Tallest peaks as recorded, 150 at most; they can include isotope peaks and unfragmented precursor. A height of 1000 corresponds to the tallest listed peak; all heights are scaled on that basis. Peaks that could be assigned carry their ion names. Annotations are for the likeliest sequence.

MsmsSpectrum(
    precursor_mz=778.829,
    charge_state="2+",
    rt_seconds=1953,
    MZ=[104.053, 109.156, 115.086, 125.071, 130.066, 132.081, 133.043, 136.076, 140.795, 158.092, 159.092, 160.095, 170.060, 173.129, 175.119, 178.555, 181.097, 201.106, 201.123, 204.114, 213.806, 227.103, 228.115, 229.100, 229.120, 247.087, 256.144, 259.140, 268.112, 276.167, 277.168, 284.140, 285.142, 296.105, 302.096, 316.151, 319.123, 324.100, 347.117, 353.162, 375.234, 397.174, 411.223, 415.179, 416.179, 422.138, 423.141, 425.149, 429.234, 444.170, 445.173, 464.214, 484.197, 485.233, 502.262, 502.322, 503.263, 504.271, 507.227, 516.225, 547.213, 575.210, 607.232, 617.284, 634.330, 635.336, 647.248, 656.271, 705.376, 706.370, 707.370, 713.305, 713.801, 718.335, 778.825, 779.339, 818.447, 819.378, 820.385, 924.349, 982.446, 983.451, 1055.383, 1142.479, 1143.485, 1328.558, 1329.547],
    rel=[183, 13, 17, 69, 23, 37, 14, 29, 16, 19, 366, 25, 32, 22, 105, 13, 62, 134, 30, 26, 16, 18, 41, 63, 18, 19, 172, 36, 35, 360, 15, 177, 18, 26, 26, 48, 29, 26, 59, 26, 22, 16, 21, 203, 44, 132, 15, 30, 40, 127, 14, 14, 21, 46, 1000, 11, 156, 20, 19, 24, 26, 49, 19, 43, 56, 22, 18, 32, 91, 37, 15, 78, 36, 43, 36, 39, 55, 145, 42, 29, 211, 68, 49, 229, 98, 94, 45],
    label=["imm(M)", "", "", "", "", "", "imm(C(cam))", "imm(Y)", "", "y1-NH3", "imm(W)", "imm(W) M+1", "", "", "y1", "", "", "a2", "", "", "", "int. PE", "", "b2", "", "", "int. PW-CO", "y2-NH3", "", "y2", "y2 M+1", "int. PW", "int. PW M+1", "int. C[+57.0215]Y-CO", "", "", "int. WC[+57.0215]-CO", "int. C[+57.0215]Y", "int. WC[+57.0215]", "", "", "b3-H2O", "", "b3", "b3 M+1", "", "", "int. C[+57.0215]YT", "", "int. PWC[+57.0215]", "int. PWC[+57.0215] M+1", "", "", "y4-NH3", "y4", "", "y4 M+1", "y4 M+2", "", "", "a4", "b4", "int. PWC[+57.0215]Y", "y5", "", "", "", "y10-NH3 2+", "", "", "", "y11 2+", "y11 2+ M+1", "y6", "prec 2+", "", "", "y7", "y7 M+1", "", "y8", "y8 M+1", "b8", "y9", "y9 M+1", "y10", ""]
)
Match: MPWC[+57.0215]YTTDPETR
Posterior probability: 0.99
Close rivals: none
Theoretical neutral mass: 1555.6436 Da
Intensity explained: 79%
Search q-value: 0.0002
Protein: Plasminogen (plg, A0A1S3S8H0)
Location: 331-342
Order taken from the database: P9-E10

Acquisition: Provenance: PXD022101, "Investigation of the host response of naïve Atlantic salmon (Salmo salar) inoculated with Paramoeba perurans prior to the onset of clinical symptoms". Source species: Salmo salar. Experimental condition: material: blood serum. Proteolytic enzyme: trypsin. The fragmentation method was HCD, and the measurements were made on Q Exactive.